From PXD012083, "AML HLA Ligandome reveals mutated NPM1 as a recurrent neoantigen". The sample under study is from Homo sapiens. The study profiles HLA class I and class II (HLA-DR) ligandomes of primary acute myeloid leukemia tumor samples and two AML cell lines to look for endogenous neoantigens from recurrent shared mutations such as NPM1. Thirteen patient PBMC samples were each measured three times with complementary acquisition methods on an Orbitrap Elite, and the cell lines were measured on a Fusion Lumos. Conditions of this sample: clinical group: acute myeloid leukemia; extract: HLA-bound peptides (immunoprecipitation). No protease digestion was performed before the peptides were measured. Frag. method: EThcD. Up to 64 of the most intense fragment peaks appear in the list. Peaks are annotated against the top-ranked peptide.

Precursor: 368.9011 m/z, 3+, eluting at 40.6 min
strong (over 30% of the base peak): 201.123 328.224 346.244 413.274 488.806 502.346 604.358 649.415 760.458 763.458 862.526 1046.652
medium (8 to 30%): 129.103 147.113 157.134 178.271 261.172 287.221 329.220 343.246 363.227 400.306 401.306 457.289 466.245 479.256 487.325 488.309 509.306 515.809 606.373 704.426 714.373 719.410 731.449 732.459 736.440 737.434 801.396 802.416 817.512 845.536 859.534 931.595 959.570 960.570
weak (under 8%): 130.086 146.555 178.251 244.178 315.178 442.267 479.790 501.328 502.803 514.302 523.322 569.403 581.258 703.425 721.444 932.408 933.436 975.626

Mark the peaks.
| m/z | ion |
|---|---|
| 129.103 | y1-H2O |
| 130.086 | y1-NH3 |
| 147.113 | y1 |
| 201.123 | internal-TV |
| 244.178 | z2 |
| 329.220 | b3 |
| 343.246 | z3 |
| 346.244 | c3 |
| 363.227 | parent-NH3+++ |
| 457.289 | z4 |
| 479.790 | b8++ |
| 488.309 | c8++ |
| 488.806 | y8++ |
| 502.346 | c4 |
| 604.358 | z5 |
| 649.415 | c5 |
| 760.458 | z6 |
| 763.458 | c6 |
| 859.534 | z7 |
| 862.526 | c7 |
| 959.570 | y8-NH3 |
| 960.570 | z8 |

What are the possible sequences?
KTVRFNVLK, high, 99%

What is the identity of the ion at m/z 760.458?
For m/z 760.458, the assignment is z6: the last 6 residues (RFNVLK), charge 1+.

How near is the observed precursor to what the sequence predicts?
With a calculated m/z of 368.9011, the error comes to 0.0 ppm.

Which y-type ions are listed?
y1 and y8.